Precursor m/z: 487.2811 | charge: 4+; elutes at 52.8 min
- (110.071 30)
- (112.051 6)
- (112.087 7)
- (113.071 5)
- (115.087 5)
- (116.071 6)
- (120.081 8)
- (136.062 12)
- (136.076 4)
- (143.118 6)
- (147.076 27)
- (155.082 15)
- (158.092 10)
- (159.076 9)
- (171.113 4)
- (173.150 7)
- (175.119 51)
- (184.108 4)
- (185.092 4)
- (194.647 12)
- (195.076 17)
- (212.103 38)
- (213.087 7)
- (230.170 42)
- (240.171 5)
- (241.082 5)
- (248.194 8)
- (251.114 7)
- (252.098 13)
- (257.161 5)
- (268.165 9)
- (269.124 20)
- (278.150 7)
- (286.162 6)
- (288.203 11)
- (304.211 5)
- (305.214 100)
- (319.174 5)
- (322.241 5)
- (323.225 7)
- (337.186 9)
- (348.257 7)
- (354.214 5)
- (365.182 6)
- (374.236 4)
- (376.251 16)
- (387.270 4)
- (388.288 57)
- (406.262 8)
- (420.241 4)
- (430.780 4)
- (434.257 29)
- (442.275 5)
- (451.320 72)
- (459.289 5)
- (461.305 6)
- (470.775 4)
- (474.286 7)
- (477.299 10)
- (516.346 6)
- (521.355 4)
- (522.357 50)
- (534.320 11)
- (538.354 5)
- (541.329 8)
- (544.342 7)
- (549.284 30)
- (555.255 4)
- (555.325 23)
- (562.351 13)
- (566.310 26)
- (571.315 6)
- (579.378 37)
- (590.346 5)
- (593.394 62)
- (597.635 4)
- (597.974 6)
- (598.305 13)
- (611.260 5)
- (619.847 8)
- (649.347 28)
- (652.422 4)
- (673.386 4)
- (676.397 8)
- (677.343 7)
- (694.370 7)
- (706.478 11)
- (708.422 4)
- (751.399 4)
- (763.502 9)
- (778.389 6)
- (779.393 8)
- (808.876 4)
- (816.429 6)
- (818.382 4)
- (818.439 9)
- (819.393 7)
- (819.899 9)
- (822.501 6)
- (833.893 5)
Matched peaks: cleaved tag = 305.21; y2 = 579.38; b2 = 549.28; b1 = 434.26; a3 = 649.35; y1 = 147.08; b4++ = 555.33; y2-NH3 = 562.35; b5++ = 619.85; a1 = 406.26; b3 = 677.34; y3 = 708.42
Top hit: (+304.21)-EDQK(+304.21)EEK(+304.21)Q [0.99]
PTMs: a TMTpro tag on the N-terminus, a TMTpro tag on K4 and a TMTpro tag on K7
Formula: C65[13C]21H143N15[15N]6O28
Calculated mass: 1945.0938 Da
Error: +0.8 ppm
Intensity explained: 24%
Cleavages seen: 7 of 7
Source protein: Stress-70 protein, mitochondrial (HSPA9, P38646)
Protein positions: 672-679
Taxon: Homo sapiens
Neutral mass: 1945.095 Da

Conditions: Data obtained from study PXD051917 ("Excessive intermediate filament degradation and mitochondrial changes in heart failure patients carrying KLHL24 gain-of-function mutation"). Species of origin: Homo sapiens. Digestion of the proteins employed trypsin. Mass spectrometer: Orbitrap Exploris 480. Fragmentation method: HCD.